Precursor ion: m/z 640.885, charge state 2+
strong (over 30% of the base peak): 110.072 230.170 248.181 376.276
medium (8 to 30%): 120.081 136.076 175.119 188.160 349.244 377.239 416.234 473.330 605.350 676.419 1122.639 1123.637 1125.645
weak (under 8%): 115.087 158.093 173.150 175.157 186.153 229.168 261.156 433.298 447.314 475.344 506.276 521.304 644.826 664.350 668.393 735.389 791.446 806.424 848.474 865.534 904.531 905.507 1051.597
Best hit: [TMT6plex]-FLDSNVK[TMT6plex]
Assignment confidence: 99%
Elemental formula: C53[13C]8H99N11[15N]2O16 | Calculated mass: 1279.7542 Da | Intensity explained: 44% | Bonds covered: 5 of 6 | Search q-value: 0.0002 | Species: Bos taurus | Measured neutral mass: 1279.755 Da | Stretches of unproven order: S4-N5
Fragment assignments:
mz,ion
230.170,tag ion
376.276,y1
377.239,b1
605.350,b3
120.081,imm(F)
676.419,y4
349.244,a1
904.531,y6
806.424,b5
791.446,y5
475.344,y2

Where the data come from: The material is from Bos taurus. Proteolysis was carried out with trypsin. The instrument in this experiment was Q Exactive.